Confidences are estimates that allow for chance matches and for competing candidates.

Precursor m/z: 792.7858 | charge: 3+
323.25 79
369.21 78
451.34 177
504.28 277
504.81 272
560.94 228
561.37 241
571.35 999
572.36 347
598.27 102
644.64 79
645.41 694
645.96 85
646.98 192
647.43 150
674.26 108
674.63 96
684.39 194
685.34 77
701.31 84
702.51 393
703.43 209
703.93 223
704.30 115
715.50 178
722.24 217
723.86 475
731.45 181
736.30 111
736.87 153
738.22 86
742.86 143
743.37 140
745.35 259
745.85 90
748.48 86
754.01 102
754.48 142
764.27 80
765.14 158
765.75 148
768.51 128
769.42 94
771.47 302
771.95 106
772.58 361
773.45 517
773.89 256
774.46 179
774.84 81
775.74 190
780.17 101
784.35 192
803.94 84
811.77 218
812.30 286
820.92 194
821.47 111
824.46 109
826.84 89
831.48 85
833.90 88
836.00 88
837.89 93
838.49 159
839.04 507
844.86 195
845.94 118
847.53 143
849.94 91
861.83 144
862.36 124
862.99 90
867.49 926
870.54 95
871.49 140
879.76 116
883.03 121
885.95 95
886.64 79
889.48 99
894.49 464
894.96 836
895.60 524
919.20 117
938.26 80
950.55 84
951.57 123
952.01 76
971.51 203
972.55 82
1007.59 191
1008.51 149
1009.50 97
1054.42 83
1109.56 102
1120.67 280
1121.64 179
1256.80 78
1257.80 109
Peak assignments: 571.35 y5, 684.39 y6, 771.47 y7, 870.54 y8, 971.51 y9, 1256.80 y12, 731.45 b5, 894.49 b6, 1007.59 b7, 1120.67 b8, 646.98 b10++, 754.01 b12++, 952.01 b16++, 572.36 y5 13C, 972.55 y9 13C, 1008.51 b7 13C, 1121.64 b8 13C
Shortlist:
1. [+304.2071]-ALNAGYILN[+0.9840]GLTVSIPGLER - low, 40%

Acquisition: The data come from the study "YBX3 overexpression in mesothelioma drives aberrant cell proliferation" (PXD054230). The sample analysed here came from Homo sapiens. The study examines changes in RNA-binding proteins in malignant pleural mesothelioma using orthogonal organic phase separation (OOPS). Interfaces (RNA-bound proteins) and inputs (total proteome) of three patient-derived mesothelioma cell lines and healthy primary control cells grown under standard conditions were TMT-multiplexed and analysed, with each deposited result covering all cell lines. OOPS (AGPC phase partition) interfaces and inputs solubilised in RapiGest, reduced, alkylated, trypsin digested, TMTpro labelled, high-pH reverse-phase fractionated; nano-LC C18 on Orbitrap Eclipse, DDA with TMT MS2/MS3. Experimental condition: material: cultured cells; mixed conditions: mesothelioma patient-derived cell lines 7T, 8T, 13T and healthy primary control cells. Protein digestion was performed with trypsin. Fragment ions were generated by CID. Fragment tolerance: 0.5 m/z.